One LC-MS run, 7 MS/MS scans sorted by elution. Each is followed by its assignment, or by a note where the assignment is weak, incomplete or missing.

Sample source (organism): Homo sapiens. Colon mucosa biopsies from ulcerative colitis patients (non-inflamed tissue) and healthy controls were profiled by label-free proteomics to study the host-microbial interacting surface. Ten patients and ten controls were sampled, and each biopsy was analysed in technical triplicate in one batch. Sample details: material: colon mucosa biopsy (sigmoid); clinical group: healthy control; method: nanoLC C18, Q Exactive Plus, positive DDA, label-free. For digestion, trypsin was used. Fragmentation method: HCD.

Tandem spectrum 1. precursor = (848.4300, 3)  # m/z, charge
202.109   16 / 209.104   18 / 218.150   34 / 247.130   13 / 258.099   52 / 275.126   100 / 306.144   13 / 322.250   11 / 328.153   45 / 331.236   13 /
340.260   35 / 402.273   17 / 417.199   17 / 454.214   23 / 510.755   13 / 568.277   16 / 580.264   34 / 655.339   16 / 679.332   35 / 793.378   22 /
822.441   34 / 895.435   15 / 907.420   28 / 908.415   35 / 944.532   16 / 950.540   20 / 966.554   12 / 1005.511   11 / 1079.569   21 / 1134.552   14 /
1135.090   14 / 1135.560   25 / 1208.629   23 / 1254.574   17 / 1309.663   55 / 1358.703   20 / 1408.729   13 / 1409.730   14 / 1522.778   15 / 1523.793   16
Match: HHAAYVNNLNVTEEKYQEALAK at M+1
Posterior probability: 90%
Monoisotopic mass: 2541.2612 Da
Share of listed intensity explained: 76%
Observed mass: 2542.268 Da (M+1 peak)
Annotation: {"b4^2+": 209.104, "y2": 218.150, "a2": 247.130, "b2": 275.126, "int(AAY)": 306.144, "b3-H2O": 328.153, "y3": 331.236, "y4": 402.273, "b4": 417.199, "b8^2+": 454.214, "b9^2+": 510.755, "b5": 580.264, "y11^2+": 655.339, "b6": 679.332, "b7": 793.378, "y7": 822.441, "b8": 907.420, "b8 M+1": 908.415, "y8": 950.540, "y9": 1079.569, "b10": 1134.552, "b10 M+1": 1135.560, "y10": 1208.629, "y11": 1309.663, "y12": 1408.729, "y12 M+1": 1409.730, "y13": 1522.778, "y13 M+1": 1523.793}

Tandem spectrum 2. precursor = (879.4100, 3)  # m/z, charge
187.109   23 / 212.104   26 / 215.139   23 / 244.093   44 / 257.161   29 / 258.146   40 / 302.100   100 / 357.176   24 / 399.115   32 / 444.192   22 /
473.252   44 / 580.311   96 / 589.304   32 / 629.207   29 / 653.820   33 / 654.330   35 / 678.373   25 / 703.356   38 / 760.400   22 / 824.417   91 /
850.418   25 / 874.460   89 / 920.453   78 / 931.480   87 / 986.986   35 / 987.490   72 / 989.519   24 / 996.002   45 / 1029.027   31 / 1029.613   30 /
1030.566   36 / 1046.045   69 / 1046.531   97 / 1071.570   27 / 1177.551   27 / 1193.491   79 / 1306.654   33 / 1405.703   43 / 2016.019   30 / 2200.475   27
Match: DGEDQTQ(+0.98)DVELVETRPAGDGTFQK
Posterior probability: 80%
Runners-up: DGEDQTQDVELVETRPAGDGTFQK at M+1 [10%]
Observed mass: 2635.208 Da
Annotation, assuming the first: {"int(DQ)": 244.093, "y2-H2O": 257.161, "y2-NH3": 258.146, "b3": 302.100, "b4-H2O": 399.115, "y5": 580.311, "y11^2+": 589.304, "b6-NH3": 629.207, "y12^2+": 653.820, "y13^2+": 703.356, "y15^2+": 824.417, "y9": 920.453, "y17^2+": 931.480, "y18-H2O^2+": 986.986, "y18-NH3^2+": 987.490, "y18^2+": 996.002, "y19^2+": 1046.531, "y12": 1306.654, "y13": 1405.703}

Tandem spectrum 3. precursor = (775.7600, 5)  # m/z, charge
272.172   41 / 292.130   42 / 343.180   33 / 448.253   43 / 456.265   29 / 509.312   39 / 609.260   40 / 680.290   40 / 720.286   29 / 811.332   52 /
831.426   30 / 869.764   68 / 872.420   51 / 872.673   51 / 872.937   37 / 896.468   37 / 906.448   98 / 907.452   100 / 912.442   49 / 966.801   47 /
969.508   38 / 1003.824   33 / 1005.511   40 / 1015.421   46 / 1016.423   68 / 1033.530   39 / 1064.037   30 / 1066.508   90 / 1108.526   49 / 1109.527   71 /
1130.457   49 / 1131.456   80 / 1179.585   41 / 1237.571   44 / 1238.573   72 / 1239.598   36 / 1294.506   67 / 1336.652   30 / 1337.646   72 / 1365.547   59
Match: GESDPAYQQYQDAAN(+0.98)NLREDYKFHHTFSTEIAK
Posterior probability: 15%
Runners-up: GESDPAYQQYQDAANN(+0.98)LREDYKFHHTFSTEIAK [10%]; GESDPAYQQYQ(+0.98)DAANNLREDYKFHHTFSTEIAK [10%]; GESDPAYQQ(+0.98)YQDAANNLREDYKFHHTFSTEIAK [10%]
The site of the modification is ambiguous.
Observed mass: 3873.764 Da
Annotation, assuming the first: {"b7": 720.286, "y8": 896.468, "y9": 1033.530, "b12-NH3": 1365.547}

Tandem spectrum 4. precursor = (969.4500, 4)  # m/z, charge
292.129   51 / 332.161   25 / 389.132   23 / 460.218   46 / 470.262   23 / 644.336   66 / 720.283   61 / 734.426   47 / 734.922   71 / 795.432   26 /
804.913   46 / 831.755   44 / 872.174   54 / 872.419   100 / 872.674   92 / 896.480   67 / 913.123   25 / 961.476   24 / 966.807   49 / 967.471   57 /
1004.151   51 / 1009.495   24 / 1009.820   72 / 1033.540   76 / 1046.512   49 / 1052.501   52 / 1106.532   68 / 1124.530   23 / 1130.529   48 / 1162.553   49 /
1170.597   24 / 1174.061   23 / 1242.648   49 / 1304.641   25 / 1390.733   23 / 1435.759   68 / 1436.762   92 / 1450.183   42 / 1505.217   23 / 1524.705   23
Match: GESDPAYQQYQDAAN(+0.98)NLREDYKFHHTFSTEIAK
Posterior probability: 40%
Runners-up: GESDPAYQQYQDAANN(+0.98)LREDYKFHHTFSTEIAK [35%]; GESDPAYQQYQDAANNLREDYKFHHTFSTEIAK at M+1 [5%]
Observed mass: 3873.771 Da
Annotation, assuming the first: {"int(PAY)": 332.161, "b4": 389.132, "int(PAYQ)": 460.218, "b7": 720.283, "y7": 795.432, "y13^2+": 804.913, "y21^3+": 831.755, "y8": 896.480, "y25^3+": 1009.820, "y9": 1033.540, "y26^3+": 1052.501, "y28^3+": 1130.529, "y10": 1170.597, "y22^2+": 1304.641, "y24^2+": 1450.183, "y25-H2O^2+": 1505.217}

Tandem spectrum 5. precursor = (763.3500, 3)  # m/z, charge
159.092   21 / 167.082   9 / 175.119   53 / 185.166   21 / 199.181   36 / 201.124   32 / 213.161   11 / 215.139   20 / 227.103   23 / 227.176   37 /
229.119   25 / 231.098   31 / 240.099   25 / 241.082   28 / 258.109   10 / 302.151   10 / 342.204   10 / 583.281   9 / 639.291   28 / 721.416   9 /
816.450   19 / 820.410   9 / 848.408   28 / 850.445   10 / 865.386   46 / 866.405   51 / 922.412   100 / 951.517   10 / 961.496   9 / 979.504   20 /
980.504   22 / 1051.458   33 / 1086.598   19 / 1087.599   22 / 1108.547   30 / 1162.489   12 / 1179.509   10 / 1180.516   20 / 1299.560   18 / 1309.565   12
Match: EEPRAPWIEQEGPEYWDR at M+1
Posterior probability: 80%
Runners-up: EEPRAPWIEQ(+0.98)EGPEYWDR [5%]
Deamidation and a 13C precursor both add about 1 Da.
Observed mass: 2287.028 Da (M+1 peak)
Annotation, assuming the first: {"Imm-W": 159.092, "y1": 175.119, "int(EP)": 227.103, "a2": 231.098, "int(EQ-H2O)": 240.099, "b2-H2O": 241.082, "int(EQ)": 258.109, "b5": 583.281, "y4": 639.291, "int(PRAPWI)": 721.416, "b7-H2O": 848.408, "y6": 865.386, "y7": 922.412, "b8-H2O": 961.496, "b8": 979.504, "b8 M+1": 980.504, "y8": 1051.458, "b9": 1108.547, "y9-NH3": 1162.489, "y9": 1179.509, "y9 M+1": 1180.516}

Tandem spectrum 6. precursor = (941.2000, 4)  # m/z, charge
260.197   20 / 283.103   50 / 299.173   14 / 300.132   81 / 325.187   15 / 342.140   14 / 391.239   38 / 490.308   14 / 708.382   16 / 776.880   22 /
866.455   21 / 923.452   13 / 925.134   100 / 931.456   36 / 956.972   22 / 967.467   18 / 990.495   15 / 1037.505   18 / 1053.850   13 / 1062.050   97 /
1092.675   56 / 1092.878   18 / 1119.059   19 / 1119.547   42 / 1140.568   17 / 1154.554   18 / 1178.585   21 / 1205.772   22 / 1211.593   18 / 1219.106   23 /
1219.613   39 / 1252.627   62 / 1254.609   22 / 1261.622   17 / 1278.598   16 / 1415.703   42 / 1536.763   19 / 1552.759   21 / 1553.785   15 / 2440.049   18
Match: NNASTDYDLSDKSIN(+0.98)PLGGFVHYGEVTNDFVMLK
Posterior probability: 80%
Runners-up: NNASTDYDLSDKSINPLGGFVHYGEVTNDFVMLK at M+1 [5%]
Observed mass: 3760.771 Da
Annotation, assuming the first: {"y2": 260.197, "b3-NH3": 283.103, "b3": 300.132, "int(PLGG)": 325.187, "y3": 391.239, "y4": 490.308, "y13^2+": 776.880, "y7": 866.455, "y25^3+": 923.452, "y17^2+": 956.972, "y28^3+": 1053.850, "y19^2+": 1062.050, "y20^2+": 1119.547, "y32^3+": 1178.585, "y22^2+": 1219.613, "y11": 1252.627, "y12": 1415.703, "y13": 1552.759}

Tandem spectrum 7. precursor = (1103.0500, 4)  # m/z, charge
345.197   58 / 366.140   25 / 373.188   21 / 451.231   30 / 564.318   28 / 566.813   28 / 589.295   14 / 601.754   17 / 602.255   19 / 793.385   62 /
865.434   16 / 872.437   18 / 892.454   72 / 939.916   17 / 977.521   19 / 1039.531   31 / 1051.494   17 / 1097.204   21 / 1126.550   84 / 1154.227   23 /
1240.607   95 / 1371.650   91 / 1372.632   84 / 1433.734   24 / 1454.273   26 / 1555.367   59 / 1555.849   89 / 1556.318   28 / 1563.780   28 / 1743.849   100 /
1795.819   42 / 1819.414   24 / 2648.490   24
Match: (+43.01)-ESYSIYVYKVLKQVHPDTGISSKAMGIMNSFVNDIFER
Posterior probability: 60%
Observed mass: 4408.171 Da
Annotation: {"y3": 451.231, "y4": 564.318, "y6": 793.385, "y7": 892.454, "y8": 1039.531, "y9": 1126.550, "y10": 1240.607, "y11": 1371.650, "b26-H2O^2+": 1454.273, "y15": 1743.849}